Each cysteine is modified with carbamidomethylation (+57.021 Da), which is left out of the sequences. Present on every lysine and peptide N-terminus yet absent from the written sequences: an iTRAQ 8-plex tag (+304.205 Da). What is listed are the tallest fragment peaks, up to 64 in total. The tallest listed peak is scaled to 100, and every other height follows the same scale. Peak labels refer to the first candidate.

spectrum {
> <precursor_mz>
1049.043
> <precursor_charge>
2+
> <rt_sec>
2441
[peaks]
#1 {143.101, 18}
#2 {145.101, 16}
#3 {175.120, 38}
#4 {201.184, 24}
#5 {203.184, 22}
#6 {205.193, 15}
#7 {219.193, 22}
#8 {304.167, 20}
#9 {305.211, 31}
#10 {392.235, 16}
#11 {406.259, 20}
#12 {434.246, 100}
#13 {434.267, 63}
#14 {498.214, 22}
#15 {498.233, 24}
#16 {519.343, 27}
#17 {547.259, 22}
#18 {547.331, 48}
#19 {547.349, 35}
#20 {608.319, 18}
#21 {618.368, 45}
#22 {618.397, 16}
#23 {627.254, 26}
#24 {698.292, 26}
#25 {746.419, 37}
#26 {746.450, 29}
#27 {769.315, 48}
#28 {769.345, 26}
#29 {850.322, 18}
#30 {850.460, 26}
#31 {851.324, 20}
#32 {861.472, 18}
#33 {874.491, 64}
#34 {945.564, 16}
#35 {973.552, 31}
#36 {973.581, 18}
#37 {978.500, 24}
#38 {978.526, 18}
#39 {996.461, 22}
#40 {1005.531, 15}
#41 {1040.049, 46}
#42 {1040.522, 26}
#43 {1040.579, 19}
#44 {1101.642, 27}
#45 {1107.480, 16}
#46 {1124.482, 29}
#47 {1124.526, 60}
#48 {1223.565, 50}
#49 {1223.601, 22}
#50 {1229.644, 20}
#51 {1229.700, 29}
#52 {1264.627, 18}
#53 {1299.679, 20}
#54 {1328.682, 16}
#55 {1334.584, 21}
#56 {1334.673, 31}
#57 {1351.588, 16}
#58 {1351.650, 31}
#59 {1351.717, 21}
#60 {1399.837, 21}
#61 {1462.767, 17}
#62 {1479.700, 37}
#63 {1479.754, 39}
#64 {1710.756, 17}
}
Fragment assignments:
175.120 → y1 +R
498.214 → y3 +YC
627.254 → y4 +E
698.292 → y5 +A
769.315 → y6 +A
996.461 → y8 +QV
1124.526 → y9 +Q
1223.601 → y10 +V
1351.650 → y11 +Q
1479.700 → y12 +Q
547.331 → b2 +EL
618.368 → b3 +A
746.450 → b4 +Q
874.491 → b5 +Q
973.552 → b6 +V
1101.642 → b7 +Q
1229.700 → b8 +Q
1107.480 → y9-NH3
406.259 → a1
519.343 → a2
945.564 → a6
1040.049 → parent-H2O++
1040.522 → parent-NH3++
305.211 → whole tag
Best match: ELAQQVQQVAAEYCR
Match probability: 99%
Elemental formula: C82[13C]7H145N26[15N]O29S; Calculated monoisotopic mass: 2096.0627 Da; Cleavages seen: 12 of 14; Protein match: Probable ATP-dependent RNA helicase DDX5 (DDX5, A0ABI7ZW51); Position in protein: 193-207; Taxon: Felis catus; Observed mass: 2096.071 Da; Residues the ladder does not order: E1-L2, Y13-C14

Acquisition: Sample: Felis catus. Protease used: trypsin. The experiment used TripleTOF 5600 as its mass spectrometer.